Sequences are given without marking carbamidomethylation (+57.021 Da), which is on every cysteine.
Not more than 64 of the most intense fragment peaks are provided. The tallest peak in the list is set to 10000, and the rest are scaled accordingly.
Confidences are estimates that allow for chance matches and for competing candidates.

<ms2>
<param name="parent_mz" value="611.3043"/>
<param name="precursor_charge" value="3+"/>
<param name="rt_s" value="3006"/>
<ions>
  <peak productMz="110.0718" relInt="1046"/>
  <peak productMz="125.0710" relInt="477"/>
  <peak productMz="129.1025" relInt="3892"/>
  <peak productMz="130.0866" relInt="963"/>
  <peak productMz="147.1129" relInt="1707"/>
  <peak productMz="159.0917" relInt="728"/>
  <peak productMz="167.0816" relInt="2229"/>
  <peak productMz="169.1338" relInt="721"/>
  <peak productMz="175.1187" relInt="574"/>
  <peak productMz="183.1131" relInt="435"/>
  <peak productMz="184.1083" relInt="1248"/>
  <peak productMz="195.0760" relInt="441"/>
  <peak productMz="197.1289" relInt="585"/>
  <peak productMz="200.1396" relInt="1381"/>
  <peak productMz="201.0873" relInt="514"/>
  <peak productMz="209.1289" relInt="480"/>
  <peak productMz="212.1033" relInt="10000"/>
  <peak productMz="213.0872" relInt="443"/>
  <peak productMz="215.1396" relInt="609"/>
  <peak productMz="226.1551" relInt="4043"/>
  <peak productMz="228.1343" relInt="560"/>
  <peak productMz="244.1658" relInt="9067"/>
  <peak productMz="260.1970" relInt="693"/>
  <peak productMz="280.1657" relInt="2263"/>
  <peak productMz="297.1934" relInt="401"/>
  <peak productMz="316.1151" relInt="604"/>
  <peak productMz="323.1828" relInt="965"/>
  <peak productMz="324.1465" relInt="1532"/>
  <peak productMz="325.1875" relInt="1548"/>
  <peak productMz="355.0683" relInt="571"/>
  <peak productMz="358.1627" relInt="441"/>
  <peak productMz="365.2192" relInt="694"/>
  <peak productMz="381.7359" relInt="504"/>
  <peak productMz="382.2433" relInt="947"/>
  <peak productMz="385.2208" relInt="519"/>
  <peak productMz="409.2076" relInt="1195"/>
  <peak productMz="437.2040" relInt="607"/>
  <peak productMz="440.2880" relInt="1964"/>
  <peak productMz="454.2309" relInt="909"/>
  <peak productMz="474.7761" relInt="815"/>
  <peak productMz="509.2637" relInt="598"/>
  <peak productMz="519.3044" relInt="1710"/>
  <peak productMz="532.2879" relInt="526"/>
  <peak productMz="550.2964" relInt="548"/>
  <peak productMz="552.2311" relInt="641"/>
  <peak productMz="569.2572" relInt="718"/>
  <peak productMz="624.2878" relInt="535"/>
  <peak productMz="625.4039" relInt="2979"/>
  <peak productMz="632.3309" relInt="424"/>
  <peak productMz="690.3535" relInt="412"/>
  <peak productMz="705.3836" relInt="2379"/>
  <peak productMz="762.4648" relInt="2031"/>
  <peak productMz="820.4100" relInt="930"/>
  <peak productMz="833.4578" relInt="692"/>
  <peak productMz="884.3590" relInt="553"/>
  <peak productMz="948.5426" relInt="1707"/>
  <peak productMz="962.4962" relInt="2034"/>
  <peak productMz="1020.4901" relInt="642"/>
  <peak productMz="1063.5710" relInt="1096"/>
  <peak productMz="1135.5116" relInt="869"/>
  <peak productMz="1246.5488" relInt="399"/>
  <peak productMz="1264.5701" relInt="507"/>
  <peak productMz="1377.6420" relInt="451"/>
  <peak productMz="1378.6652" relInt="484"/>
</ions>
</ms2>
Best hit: PNIEDAEN(+0.98)WHGKPVPK (almost certain)
PTMs: deamidation on N8
Formula: C82H122N22O26
Theoretical neutral mass: 1830.8901 Da
Protein: Transketolase-like protein 2 (TKTL2, Q9H0I9)
Location: 253-268
Organism: Homo sapiens
Measured neutral mass: 1830.891 Da
Stretches of unproven order: P1-N2, A6-E7, G11-K12, P13-V14
Fragment matches: b2 at 212.10 | y2 at 244.17 | y2-H2O at 226.16 | y1-H2O at 129.10 | y6 at 625.40 | y7 at 762.46 | y4 at 440.29 | y1 at 147.11 | y8 at 948.54 | b3 at 325.19 | int WH at 324.15 | int NI-CO at 200.14 | a2 at 184.11 | y9 at 1063.57 | immonium H at 110.07 | int HGK at 323.18 | y1-NH3 at 130.09 | int GKPV at 382.24 | b4 at 454.23 | y8²⁺ at 474.78 | immonium W at 159.09 | int PV-CO at 169.13 | b5 at 569.26 | b5-NH3 at 552.23 | b4-NH3 at 437.20 | int EDA at 316.12 | int WHGK at 509.26 | int PV at 197.13 | int NI at 228.13 | b8 at 884.36 | y9²⁺ at 532.29 | int AE at 201.09 | y7²⁺ at 381.74 | y12 at 1378.67 | b2-NH3 at 195.08 | int IED at 358.16 | y11²⁺ at 632.33 | a3 at 297.19

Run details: The specimen is from Homo sapiens. Fragmentation | HCD.